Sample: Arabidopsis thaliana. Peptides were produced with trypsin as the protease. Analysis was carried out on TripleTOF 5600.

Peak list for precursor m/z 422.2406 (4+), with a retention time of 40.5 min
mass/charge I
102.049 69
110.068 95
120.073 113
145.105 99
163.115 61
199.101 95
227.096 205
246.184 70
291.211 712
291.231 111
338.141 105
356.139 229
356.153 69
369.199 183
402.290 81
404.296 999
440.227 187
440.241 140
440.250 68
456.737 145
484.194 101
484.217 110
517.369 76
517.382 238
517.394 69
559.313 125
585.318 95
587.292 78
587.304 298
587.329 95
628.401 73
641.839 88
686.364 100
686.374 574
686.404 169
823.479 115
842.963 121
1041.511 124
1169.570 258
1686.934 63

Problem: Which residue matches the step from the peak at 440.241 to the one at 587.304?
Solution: The step is 147.063; phenylalanine (F) has residue mass 147.068 and matches it.

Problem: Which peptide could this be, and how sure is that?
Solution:
- [iTRAQ4plex]-SHAFVPEEQLLK[iTRAQ4plex] (0.99)

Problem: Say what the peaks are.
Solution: y2 404.30 | y1 291.21 | b5 686.37 | b4 587.30 | b9 1169.57 | y3 517.38 | b2 369.20 | b7++ 456.74 | b3 440.24 | a4 559.31 | b8 1041.51

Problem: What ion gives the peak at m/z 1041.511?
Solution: At m/z 1041.511: b8, corresponding to the first 8 residues (SHAFVPEE), charge 1+.

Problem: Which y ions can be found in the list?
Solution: y1, y2 and y3.